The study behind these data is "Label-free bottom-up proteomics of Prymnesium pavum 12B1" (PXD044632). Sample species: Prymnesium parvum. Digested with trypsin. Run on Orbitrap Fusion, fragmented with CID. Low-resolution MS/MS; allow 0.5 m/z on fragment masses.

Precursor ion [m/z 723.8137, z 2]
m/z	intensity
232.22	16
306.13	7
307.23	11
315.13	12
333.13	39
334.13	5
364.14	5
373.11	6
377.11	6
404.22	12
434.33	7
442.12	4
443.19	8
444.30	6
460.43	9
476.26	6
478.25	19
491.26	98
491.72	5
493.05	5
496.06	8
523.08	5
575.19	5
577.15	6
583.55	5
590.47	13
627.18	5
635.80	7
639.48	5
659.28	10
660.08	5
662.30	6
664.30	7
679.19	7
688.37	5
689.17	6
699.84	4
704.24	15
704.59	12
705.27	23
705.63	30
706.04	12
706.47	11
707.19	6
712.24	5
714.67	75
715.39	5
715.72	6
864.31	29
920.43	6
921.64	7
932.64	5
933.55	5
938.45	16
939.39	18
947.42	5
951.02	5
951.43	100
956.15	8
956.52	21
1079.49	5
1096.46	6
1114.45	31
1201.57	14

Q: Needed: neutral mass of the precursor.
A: 1445.613 Da. Working: subtract the proton mass 1.00728 from the m/z, then multiply by 2.

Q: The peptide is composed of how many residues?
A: 14 residues in total.

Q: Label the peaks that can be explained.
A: 232.22 [y2 +GR] | 404.22 [y4 +AT] | 491.26 [y5 +S] | 590.47 [y6 +V] | 704.24 [y7 +N] | 864.31 [y8 +C(+57.02)] | 951.43 [y9 +S] | 476.26 [y9++] | 1114.45 [y10 +Y] | 1201.57 [y11 +S] | 496.06 [b5] | 956.52 [b9] | 933.55 [y9-H2O] | 478.25 [b5-H2O] | 938.45 [b9-H2O] | 939.39 [b9-NH3] | 315.13 [b4-H2O or y3-H2O] | 333.13 [y3 or b4] | 714.67 [p-H2O++]

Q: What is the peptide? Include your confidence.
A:
#1 TGSSYSC(+57.02)NVSATGR, 99%

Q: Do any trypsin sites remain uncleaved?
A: No missed cleavages.

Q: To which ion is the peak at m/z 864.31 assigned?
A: Identity of m/z 864.31: y8 - the last 8 residues (CNVSATGR), charge 1+.

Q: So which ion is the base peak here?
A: The peak at m/z 951.43 is the ion y9, which here means the last 9 residues (SCNVSATGR), charge 1+.